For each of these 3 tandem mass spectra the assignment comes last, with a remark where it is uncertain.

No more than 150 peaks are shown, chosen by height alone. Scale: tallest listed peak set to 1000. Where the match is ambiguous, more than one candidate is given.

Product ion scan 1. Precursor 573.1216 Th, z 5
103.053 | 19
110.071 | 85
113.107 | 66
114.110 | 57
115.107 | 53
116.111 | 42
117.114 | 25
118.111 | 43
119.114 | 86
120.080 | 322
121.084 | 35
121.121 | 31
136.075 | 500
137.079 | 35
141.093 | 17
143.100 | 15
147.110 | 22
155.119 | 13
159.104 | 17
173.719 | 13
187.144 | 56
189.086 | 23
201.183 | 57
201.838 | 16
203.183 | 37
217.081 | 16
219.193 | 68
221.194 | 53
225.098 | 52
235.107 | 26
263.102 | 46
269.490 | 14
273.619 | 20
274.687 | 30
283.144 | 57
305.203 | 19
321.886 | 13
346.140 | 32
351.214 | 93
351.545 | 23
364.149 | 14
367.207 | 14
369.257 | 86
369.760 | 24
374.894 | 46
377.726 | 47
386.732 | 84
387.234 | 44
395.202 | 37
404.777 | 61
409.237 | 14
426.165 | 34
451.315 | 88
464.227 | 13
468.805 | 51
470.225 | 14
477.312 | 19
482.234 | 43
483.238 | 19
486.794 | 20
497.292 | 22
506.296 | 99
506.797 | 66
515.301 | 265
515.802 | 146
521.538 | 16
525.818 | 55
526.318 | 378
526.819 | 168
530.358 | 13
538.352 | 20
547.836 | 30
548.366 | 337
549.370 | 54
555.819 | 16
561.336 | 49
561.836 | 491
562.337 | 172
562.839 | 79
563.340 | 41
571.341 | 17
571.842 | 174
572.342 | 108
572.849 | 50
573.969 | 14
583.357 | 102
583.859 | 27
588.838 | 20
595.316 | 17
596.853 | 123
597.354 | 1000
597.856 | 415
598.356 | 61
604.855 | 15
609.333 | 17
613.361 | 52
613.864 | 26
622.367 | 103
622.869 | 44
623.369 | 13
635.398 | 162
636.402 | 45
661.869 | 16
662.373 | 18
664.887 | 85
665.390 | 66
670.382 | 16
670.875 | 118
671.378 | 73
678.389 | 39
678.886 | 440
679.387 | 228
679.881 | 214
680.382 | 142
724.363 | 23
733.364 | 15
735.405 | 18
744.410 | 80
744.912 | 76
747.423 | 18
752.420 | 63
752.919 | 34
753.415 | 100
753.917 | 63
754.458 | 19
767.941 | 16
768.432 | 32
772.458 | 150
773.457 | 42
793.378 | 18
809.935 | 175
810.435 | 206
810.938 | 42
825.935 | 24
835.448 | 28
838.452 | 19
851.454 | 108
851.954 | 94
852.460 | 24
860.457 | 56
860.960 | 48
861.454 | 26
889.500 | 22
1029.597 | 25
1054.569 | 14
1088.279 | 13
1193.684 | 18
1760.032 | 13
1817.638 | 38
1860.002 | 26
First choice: (+304.21)-K(+304.21)AQDAAYFDTLGTVHSPK(+304.21) (confidence 99%)
Calculated monoisotopic mass: 2860.5851 Da
Intensity explained: 77%
Marked peaks:
* 451.32 = y1
* 548.37 = y2
* 274.69 = y2^2
* 635.40 = y3
* 772.46 = y4
* 386.73 = y4^2
* 486.79 = y6^2
* 1029.60 = y7
* 515.30 = y7^2
* 622.37 = y9^2
* 753.42 = y11^2
* 369.26 = b1^2
* 404.78 = b2^2
* 468.81 = b3^2
* 526.32 = b4^2
* 561.84 = b5^2
* 597.35 = b6^2
* 678.89 = b7^2
* 752.42 = b8^2
* 809.94 = b9^2
* 860.46 = b10^2
* 530.36 = y2-H2O
* 754.46 = y4-H2O
* 377.73 = y4-H2O^2
* 506.30 = y7-H2O^2
* 613.36 = y9-H2O^2
* 670.88 = y10-H2O^2
* 744.41 = y11-H2O^2
* 825.94 = y12-H2O^2
* 588.84 = b6-NH3^2
* 851.45 = b10-H2O^2
* 189.09 = int(DT-CO)
* 217.08 = int(DT)
* 225.10 = int(HS)
* 235.11 = int(AY)
* 263.10 = int(FD)
* 346.14 = int(FDT-H2O)
* 364.15 = int(FDT)
* 395.20 = int(GTVH)
* 426.17 = int(YFD)
* 110.07 = H immonium
* 136.08 = Y immonium
* 113.11 = tag reporter
* 114.11 = tag reporter
* 115.11 = tag reporter
* 116.11 = tag reporter
* 117.11 = tag reporter
* 118.11 = tag reporter
* 119.11 = tag reporter
* 121.12 = tag reporter
* 137.08 = Y immonium M+1
* 369.76 = b1^2 M+1
* 387.23 = y4^2 M+1
* 506.80 = y7-H2O^2 M+1
* 515.80 = y7^2 M+1
* 526.82 = b4^2 M+1
* 549.37 = y2 M+1
* 562.34 = b5^2 M+1
* 562.84 = b5^2 M+2
* 563.34 = b5^2 M+3
* 597.86 = b6^2 M+1
* 598.36 = b6^2 M+2
* 613.86 = y9-H2O^2 M+1
* 622.87 = y9^2 M+1
* 623.37 = y9^2 M+2
* 636.40 = y3 M+1
* 671.38 = y10-H2O^2 M+1
* 679.39 = b7^2 M+1
* 679.88 = b7^2 M+2
* 680.38 = b7^2 M+3
* 744.91 = y11-H2O^2 M+1
* 752.92 = b8^2 M+1
* 753.92 = y11^2 M+1
* 773.46 = y4 M+1
* 810.44 = b9^2 M+1
* 810.94 = b9^2 M+2
* 851.95 = b10-H2O^2 M+1
* 852.46 = b10-H2O^2 M+2
* 860.96 = b10^2 M+1
* 861.45 = b10^2 M+2

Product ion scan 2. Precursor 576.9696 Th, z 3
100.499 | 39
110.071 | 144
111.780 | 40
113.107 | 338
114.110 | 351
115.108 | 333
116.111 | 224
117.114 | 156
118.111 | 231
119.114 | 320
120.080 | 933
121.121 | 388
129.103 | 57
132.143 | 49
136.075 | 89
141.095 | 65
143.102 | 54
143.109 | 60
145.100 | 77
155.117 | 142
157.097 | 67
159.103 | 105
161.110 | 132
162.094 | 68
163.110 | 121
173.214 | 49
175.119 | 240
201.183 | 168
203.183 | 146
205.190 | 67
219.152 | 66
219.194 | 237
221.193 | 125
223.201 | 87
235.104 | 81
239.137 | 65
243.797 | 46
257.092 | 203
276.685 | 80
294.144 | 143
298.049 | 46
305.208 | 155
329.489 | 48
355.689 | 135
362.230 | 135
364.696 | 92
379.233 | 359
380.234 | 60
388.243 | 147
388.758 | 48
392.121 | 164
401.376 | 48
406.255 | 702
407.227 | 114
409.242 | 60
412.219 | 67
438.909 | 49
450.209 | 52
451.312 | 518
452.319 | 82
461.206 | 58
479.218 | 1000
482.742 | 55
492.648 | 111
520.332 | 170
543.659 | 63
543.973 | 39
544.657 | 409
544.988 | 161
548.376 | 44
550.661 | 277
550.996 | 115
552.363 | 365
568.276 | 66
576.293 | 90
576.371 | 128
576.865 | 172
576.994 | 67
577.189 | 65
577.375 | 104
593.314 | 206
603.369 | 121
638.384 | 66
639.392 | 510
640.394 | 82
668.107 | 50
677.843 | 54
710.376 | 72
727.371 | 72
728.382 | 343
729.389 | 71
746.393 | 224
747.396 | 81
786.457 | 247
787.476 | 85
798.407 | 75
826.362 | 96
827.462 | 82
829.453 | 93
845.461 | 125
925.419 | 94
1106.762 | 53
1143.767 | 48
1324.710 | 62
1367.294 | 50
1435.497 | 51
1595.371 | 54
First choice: (+304.21)-TPS(+79.97)SSVFSTK(+304.21) (confidence 55%) or (+304.21)-TPSS(+79.97)SVFSTK(+304.21) (confidence 35%) or (+304.21)-TPSSS(+79.97)VFSTK(+304.21) (confidence 5%)
Too few site-determining ions to place the modification firmly.
Marked peaks under the best match:
* 451.31 = y1
* 552.36 = y2
* 276.69 = y2^2
* 639.39 = y3
* 786.46 = y4
* 406.26 = b1
* 746.39 = b5-H3PO4
* 826.36 = b5-H2O
* 845.46 = b6-H3PO4
* 925.42 = b6-H2O
* 305.21 = intact tag
* 113.11 = tag reporter
* 114.11 = tag reporter
* 115.11 = tag reporter
* 116.11 = tag reporter
* 117.11 = tag reporter
* 118.11 = tag reporter
* 119.11 = tag reporter
* 121.12 = tag reporter
* 452.32 = y1 M+1
* 640.39 = y3 M+1
* 747.40 = b5-H3PO4 M+1

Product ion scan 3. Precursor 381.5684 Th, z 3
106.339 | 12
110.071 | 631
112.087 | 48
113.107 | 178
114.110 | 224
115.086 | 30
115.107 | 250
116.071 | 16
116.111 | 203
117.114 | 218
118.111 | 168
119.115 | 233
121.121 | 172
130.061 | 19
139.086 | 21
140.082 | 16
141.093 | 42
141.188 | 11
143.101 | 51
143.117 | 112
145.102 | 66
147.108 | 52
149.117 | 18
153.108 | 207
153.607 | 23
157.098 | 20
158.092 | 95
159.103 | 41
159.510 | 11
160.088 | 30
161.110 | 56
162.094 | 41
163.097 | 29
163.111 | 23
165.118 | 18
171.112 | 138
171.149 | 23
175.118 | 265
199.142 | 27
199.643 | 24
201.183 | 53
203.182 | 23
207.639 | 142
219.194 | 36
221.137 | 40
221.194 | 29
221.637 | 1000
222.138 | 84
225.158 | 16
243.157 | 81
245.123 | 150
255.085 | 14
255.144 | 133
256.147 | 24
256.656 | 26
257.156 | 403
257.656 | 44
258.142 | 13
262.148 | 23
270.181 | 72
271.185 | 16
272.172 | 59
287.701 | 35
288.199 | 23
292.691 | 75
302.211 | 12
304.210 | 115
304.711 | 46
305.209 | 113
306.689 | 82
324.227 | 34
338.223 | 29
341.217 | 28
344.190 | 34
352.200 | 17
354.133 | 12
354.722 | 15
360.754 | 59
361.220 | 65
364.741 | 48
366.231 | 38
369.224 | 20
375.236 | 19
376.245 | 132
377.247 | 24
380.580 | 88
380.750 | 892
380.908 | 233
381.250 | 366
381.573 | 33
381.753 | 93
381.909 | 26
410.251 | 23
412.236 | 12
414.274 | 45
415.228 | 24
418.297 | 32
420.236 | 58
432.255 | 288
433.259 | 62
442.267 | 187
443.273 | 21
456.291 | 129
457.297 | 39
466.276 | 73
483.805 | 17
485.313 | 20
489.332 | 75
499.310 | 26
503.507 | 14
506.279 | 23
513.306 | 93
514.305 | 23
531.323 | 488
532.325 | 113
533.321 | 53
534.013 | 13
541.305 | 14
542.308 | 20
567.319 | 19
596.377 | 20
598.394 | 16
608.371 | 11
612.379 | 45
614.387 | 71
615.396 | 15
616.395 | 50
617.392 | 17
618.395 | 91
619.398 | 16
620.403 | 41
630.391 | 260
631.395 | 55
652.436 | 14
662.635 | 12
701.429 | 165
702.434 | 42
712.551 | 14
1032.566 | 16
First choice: (+304.21)-HAVVAVSR (confidence 99%)
Calculated monoisotopic mass: 1141.6874 Da
Intensity explained: 59%
Marked peaks:
* 175.12 = y1
* 262.15 = y2
* 361.22 = y3
* 432.26 = y4
* 531.32 = y5
* 630.39 = y6
* 701.43 = y7
* 442.27 = b1
* 221.64 = b1^2
* 513.31 = b2
* 257.16 = b2^2
* 612.38 = b3
* 306.69 = b3^2
* 158.09 = y1-NH3
* 245.12 = y2-NH3
* 344.19 = y3-NH3
* 415.23 = y4-NH3
* 414.27 = a1
* 485.31 = a2
* 381.57 = parent^3
* 143.12 = int(AV-CO)
* 171.11 = int(AV)
* 171.15 = int(VV-CO)
* 199.14 = int(VV)
* 258.14 = int(AVS)
* 270.18 = int(AVV)
* 341.22 = int(AVVA)
* 110.07 = H immonium
* 112.09 = R-NH3 immonium
* 305.21 = intact tag
* 113.11 = tag reporter
* 114.11 = tag reporter
* 115.11 = tag reporter
* 116.11 = tag reporter
* 117.11 = tag reporter
* 118.11 = tag reporter
* 119.12 = tag reporter
* 121.12 = tag reporter
* 222.14 = b1^2 M+1
* 257.66 = b2^2 M+1
* 271.19 = int(AVV) M+1
* 381.91 = parent^3 M+1
* 433.26 = y4 M+1
* 443.27 = b1 M+1
* 514.31 = b2 M+1
* 532.33 = y5 M+1
* 533.32 = y5 M+2
* 631.40 = y6 M+1
* 702.43 = y7 M+1

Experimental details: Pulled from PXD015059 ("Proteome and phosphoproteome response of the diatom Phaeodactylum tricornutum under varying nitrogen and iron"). Taxon: Phaeodactylum tricornutum. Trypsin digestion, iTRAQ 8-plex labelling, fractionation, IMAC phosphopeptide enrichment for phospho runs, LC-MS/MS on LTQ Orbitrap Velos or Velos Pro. Instrument for these spectra: LTQ Orbitrap Velos.